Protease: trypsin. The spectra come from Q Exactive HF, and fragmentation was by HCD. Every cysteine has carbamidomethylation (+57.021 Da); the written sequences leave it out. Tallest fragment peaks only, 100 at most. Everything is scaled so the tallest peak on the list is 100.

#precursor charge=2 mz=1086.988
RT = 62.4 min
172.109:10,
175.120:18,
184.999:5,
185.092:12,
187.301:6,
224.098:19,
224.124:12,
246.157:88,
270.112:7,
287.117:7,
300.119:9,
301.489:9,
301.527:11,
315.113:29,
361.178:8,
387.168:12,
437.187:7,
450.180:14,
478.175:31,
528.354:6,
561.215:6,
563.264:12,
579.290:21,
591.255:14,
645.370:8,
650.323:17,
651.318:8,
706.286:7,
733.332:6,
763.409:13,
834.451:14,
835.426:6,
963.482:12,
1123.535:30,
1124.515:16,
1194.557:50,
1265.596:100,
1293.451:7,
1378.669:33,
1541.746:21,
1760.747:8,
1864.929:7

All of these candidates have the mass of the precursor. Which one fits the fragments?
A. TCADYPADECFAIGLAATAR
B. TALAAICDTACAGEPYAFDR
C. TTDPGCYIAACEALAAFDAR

C

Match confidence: 0.99
Ion assignments: y1 175.120, b2-H2O 185.092, y2 246.157, b3-H2O 300.119, int PGC 315.113, y3 361.178, int CYI 437.187, int PGCY 478.175, y5 579.290, y6 650.323, y7 763.409, y8 834.451, y9 963.482, y10 1123.535, y11 1194.557, y12 1265.596, y13 1378.669, y14 1541.746